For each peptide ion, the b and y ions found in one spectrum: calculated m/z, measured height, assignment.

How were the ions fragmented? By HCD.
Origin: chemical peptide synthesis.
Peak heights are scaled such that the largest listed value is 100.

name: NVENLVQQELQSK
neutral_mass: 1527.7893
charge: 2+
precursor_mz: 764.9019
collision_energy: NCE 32
peak_list:
  147.113: 9  # y1
  214.119: 100  # b2
  234.145: 40  # y2
  343.161: 47  # b3
  362.203: 31  # y3
  430.727: 1  # y7++
  457.204: 30  # b4
  475.287: 39  # y4
  480.261: 2  # y8++
  570.288: 50  # b5
  604.330: 29  # y5
  669.357: 7  # b6
  732.389: 34  # y6
  797.415: 2  # b7
  860.447: 64  # y7
  925.474: 3  # b8
  959.516: 72  # y8
  1054.516: 2  # b9
  1072.600: 21  # y9
  1186.643: 35  # y10
  1315.685: 37  # y11

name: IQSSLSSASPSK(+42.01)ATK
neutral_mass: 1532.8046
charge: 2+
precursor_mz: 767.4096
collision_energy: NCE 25
peak_list:
  147.113: 3  # y1
  242.150: 56  # b2
  248.160: 5  # y2
  319.198: 8  # y3
  329.182: 15  # b3
  416.214: 11  # b4
  489.303: 3  # y4
  529.298: 17  # b5
  616.330: 6  # b6
  646.838: 7  # y13++
  673.388: 43  # y6
  703.362: 3  # b7
  710.868: 13  # y14++
  760.420: 52  # y7
  774.399: 9  # b8
  831.457: 31  # y8
  861.431: 6  # b9
  918.489: 46  # y9
  1005.521: 100  # y10
  1118.605: 19  # y11
  1205.637: 19  # y12
  1215.622: 2  # b12
  1286.659: 3  # b13
  1292.669: 92  # y13
  1387.706: 1  # b14

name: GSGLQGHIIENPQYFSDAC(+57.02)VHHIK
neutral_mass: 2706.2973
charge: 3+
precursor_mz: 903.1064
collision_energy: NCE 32
peak_list:
  147.113: 22  # y1
  260.197: 9  # y2
  315.166: 6  # b4
  397.256: 24  # y3
  432.729: 9  # y7++
  533.759: 8  # y9++
  534.315: 27  # y4
  553.783: 15  # b11++
  602.309: 16  # b12++
  607.293: 19  # y10++
  633.383: 8  # y5
  637.305: 22  # b7
  666.339: 21  # b13++
  747.870: 14  # b14++
  750.389: 36  # b8
  793.414: 19  # y6
  801.380: 22  # y13++
  858.402: 9  # y14++
  863.473: 24  # b9
  864.451: 38  # y7
  979.478: 23  # y8
  992.516: 30  # b10
  1066.510: 57  # y9
  1106.559: 100  # b11
  1213.578: 65  # y10
  1331.670: 9  # b13
  1376.642: 43  # y11

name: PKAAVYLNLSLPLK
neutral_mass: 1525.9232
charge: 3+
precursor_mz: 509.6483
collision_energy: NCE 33
peak_list:
  147.113: 17  # y1
  226.155: 9  # b2
  234.152: 2  # b5++
  260.197: 8  # y2
  297.192: 3  # b3
  315.684: 2  # b6++
  357.250: 100  # y3
  368.229: 6  # b4
  372.226: 2  # b7++
  429.248: 4  # b8++
  467.298: 16  # b5
  470.334: 22  # y4
  485.790: 2  # b9++
  557.366: 57  # y5
  630.361: 44  # b6
  670.450: 31  # y6
  715.443: 3  # y13++
  743.445: 14  # b7
  784.493: 53  # y7
  857.488: 18  # b8
  897.577: 9  # y8
  1060.640: 1  # y9

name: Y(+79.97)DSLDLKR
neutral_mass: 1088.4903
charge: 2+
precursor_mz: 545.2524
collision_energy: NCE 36
peak_list:
  175.119: 47  # y1
  266.166: 5  # y4++
  303.214: 24  # y2
  322.708: 9  # y5++
  359.064: 26  # b2
  366.224: 29  # y6++
  416.298: 64  # y3
  423.738: 16  # y7++
  446.096: 18  # b3
  531.325: 100  # y4
  644.409: 36  # y5
  674.207: 2  # b5
  731.441: 70  # y6
  846.468: 28  # y7

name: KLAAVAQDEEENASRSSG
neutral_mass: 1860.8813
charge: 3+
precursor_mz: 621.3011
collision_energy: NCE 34
peak_list:
  163.071: 10  # y2
  242.186: 5  # b2
  250.103: 4  # y3
  277.687: 5  # b6++
  282.640: 2  # y6++
  313.223: 14  # b3
  339.662: 2  # y7++
  341.716: 2  # b7++
  384.261: 24  # b4
  399.229: 2  # b8++
  406.204: 17  # y4
  463.751: 3  # b9++
  483.329: 87  # b5
  493.237: 84  # y5
  528.272: 2  # b10++
  554.366: 39  # b6
  564.274: 67  # y6
  678.317: 100  # y7
  682.425: 22  # b7
  685.333: 5  # b13++
  690.287: 1  # y13++
  797.452: 37  # b8
  806.900: 4  # b15++
  807.359: 64  # y8
  850.416: 2  # b16++
  926.494: 23  # b9
  936.402: 34  # y9
  1055.537: 16  # b10
  1065.444: 7  # y10
  1180.471: 10  # y11
  1184.579: 6  # b11

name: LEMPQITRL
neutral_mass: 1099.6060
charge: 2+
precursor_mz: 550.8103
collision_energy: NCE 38
peak_list:
  132.102: 3  # y1
  243.134: 56  # b2
  288.203: 3  # y2
  364.227: 29  # y6++
  389.251: 11  # y3
  502.335: 21  # y4
  630.393: 23  # y5
  727.446: 100  # y6
  858.487: 35  # y7
  969.519: 2  # b8
  987.529: 10  # y8

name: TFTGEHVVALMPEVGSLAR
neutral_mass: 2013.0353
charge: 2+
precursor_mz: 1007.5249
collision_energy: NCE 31
peak_list:
  175.119: 25  # y1
  249.123: 6  # b2
  503.294: 7  # y5
  536.235: 5  # b5
  602.362: 13  # y6
  673.294: 56  # b6
  739.911: 8  # y14++
  772.362: 50  # b7
  828.457: 67  # y8
  832.943: 4  # y16++
  871.431: 33  # b8
  883.467: 6  # y17++
  942.468: 24  # b9
  959.498: 48  # y9
  1055.552: 15  # b10
  1072.582: 45  # y10
  1143.619: 76  # y11
  1186.593: 16  # b11
  1242.688: 100  # y12
  1341.756: 40  # y13
  1478.815: 14  # y14
  1664.879: 4  # y16

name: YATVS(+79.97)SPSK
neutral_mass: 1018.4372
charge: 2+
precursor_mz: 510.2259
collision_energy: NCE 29
peak_list:
  147.113: 18  # y1
  235.108: 100  # b2
  336.155: 32  # b3
  435.224: 13  # b4
  585.228: 44  # y5
  684.296: 25  # y6
  785.344: 84  # y7
  856.381: 24  # y8

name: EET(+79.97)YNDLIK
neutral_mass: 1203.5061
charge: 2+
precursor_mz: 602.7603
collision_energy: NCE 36
peak_list:
  147.113: 89  # y1
  259.092: 5  # b2
  260.197: 42  # y2
  373.281: 21  # y3
  383.211: 4  # y6++
  440.106: 3  # b3
  488.308: 28  # y4
  602.351: 100  # y5
  765.414: 52  # y6

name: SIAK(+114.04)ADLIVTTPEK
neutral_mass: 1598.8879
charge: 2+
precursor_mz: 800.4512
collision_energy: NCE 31
peak_list:
  147.113: 9  # y1
  201.123: 27  # b2
  272.160: 7  # b3
  276.155: 3  # y2
  373.208: 78  # y3
  474.256: 22  # y4
  514.298: 15  # b4
  575.304: 30  # y5
  585.336: 9  # b5
  664.875: 31  # y11++
  674.372: 38  # y6
  700.393: 44  # y12++
  756.935: 2  # y13++
  787.456: 23  # y7
  813.446: 7  # b7
  900.540: 17  # y8
  926.531: 10  # b8
  1015.567: 52  # y9
  1025.599: 4  # b9
  1086.604: 100  # y10
  1126.647: 2  # b10
  1227.694: 3  # b11
  1328.742: 13  # y11
  1399.779: 15  # y12

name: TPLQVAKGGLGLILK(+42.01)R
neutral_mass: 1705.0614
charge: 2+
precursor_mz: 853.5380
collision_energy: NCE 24
peak_list:
  175.119: 11  # y1
  440.250: 33  # b4
  458.309: 10  # y3
  539.319: 41  # b5
  610.356: 33  # b6
  697.946: 19  # y13++
  738.451: 35  # b7
  741.498: 23  # y6
  754.488: 35  # y14++
  803.014: 12  # y15++
  911.604: 25  # y8
  965.578: 11  # b10
  968.625: 100  # y9
  1096.720: 33  # y10
  1167.757: 54  # y11
  1266.826: 27  # y12
  1394.884: 7  # y13

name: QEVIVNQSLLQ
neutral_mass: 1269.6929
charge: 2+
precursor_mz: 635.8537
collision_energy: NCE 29
peak_list:
  147.076: 88  # y1
  260.160: 44  # y2
  811.431: 17  # b7
  898.463: 36  # b8
  1011.547: 100  # b9
  1124.631: 88  # b10